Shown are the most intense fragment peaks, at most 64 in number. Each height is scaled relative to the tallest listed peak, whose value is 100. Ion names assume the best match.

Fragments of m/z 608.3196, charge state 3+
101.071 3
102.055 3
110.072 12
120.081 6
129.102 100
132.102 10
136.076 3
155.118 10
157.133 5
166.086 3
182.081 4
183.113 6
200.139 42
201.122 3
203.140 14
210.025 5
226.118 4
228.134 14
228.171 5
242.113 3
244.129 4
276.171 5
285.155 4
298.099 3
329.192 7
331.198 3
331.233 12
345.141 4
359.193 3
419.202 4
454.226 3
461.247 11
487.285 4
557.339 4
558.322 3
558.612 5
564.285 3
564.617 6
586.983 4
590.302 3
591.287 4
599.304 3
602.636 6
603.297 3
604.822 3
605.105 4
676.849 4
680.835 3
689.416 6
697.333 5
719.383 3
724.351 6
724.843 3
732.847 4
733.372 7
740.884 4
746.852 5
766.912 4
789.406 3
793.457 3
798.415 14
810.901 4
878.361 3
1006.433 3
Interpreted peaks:
* 101.071 = imm(Q)
* 102.055 = imm(E)
* 132.102 = y1
* 200.139 = a2
* 203.140 = y2
* 228.134 = b2
* 331.233 = y3
* 359.193 = int STAV
* 454.226 = b4-NH3
* 586.983 = p-CH4SO^3
* 602.636 = p-NH3^3
* 676.849 = y12^2
* 689.416 = y7
* 697.333 = b12^2
* 740.884 = y13^2
* 746.852 = b13^2
* 789.406 = y14-H2O^2
* 798.415 = y14^2
* 810.901 = b14^2
* 878.361 = b7
* 1006.433 = b8
Best match: NLDKMM[Oxidation]EQKSTAVKAL
Estimated probability: 60%
Other candidates: NLDKM[Oxidation]MEQKSTAVKAL (prob. 40%)
Protein: Dihydrolipoyl dehydrogenase, mitochondrial (DLD, P09622) | Location: 119-134 | Neutral mass: 1821.937 Da

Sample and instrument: The sample material stems from Homo sapiens. Conditions of this sample: material: prefrontal cortex, sarkosyl-insoluble filament extract; clinical group: FTLD-TDP type C; extract: sarkosyl-insoluble, chymotrypsin digest; fraction: 4. Digestion: chymotrypsin. Instrument = Q Exactive Plus; fragmentation = HCD.